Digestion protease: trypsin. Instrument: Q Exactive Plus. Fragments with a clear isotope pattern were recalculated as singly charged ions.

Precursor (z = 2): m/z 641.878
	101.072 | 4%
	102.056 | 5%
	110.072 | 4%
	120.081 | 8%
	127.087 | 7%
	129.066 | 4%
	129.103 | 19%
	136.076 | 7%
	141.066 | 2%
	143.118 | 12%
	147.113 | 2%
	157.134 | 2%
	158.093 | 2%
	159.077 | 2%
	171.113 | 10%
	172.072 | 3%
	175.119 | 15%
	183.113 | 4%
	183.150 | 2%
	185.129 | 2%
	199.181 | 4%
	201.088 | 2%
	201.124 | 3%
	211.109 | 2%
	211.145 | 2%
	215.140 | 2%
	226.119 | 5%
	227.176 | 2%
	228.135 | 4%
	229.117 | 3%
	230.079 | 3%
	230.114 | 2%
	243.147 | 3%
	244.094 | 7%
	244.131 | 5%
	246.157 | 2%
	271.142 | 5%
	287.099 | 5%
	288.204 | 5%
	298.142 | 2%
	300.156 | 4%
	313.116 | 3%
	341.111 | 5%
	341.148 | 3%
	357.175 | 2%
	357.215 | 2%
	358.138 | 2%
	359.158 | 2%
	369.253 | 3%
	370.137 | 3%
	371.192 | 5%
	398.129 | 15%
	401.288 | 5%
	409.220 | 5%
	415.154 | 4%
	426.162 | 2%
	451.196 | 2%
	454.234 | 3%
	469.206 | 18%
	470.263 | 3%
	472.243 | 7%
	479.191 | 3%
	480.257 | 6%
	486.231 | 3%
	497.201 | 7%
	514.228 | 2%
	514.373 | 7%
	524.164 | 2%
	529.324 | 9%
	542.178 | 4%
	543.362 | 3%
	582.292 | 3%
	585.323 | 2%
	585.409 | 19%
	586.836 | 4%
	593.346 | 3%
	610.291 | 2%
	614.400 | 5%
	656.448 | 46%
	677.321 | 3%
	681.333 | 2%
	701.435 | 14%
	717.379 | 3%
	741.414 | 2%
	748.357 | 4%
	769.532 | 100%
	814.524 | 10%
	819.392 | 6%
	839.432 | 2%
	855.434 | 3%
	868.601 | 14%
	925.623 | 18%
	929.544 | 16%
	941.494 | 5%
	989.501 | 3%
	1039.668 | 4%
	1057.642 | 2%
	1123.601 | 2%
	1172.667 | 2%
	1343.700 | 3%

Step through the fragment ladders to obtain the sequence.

From precursor m/z 641.878 and charge 2+, the neutral mass comes to 1281.741 Da.

y ladder as read from the C-terminus, with water plus a proton (19.018) as the base:
y1 175.119: +156.101 = R
y2 288.204: +113.085 = L/I
y3 401.288: +113.084 = L/I
y4 514.373: +113.085 = L/I
y5 585.409: +71.036 = A
y6 656.448: +71.039 = A
y7 769.532: +113.084 = L/I
y8 868.601: +99.069 = V
y9 925.623: +57.022 = G
y10 1039.668: +114.045 = N
From the last y ion to the whole peptide (MH+): 243.08 = a gap, perhaps D + Q, or E + N

b series, read from the N-terminus, beginning at a proton (1.007):
b ion 129.066: +128.059 = a gap, perhaps Q, or A + G
b ion 244.094: +115.028 = D
b ion 358.138: +114.044 = N
b ion 415.154: +57.016 = G
b ion 514.228: +99.074 = V

So far the sequence reads (128.059 Da)DNGVLAALLLR, with masses in place of the unread parts. L = Leu or Ile.

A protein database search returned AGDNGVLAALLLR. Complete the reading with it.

128.059 = AG (calculated 128.059)
Peptide mass: 1281.740 Da (calculated).

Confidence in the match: 0.99
Peak annotations: 101.07 = a2 | 129.07 = b2 | 157.13 = int(LA-28) | 158.09 = y1-17 | 172.07 = int(NG) | 175.12 = y1 | 185.13 = int(LA) | 199.18 = int(LL-28) | 227.18 = int(LL) | 230.08 = int(DN) | 244.09 = b3 | 271.14 = int(NGV) | 287.10 = int(GDN) | 288.20 = y2 | 341.11 = b4-17 | 358.14 = b4 | 369.25 = int(LAAL) | 398.13 = b5-17 | 401.29 = y3 | 415.15 = b5 | 486.23 = a6 | 497.20 = b6-17 | 514.23 = b6 | 514.37 = y4 | 585.41 = y5 | 610.29 = b7-17 | 656.45 = y6 | 769.53 = y7 | 868.60 = y8 | 925.62 = y9 | 1039.67 = y10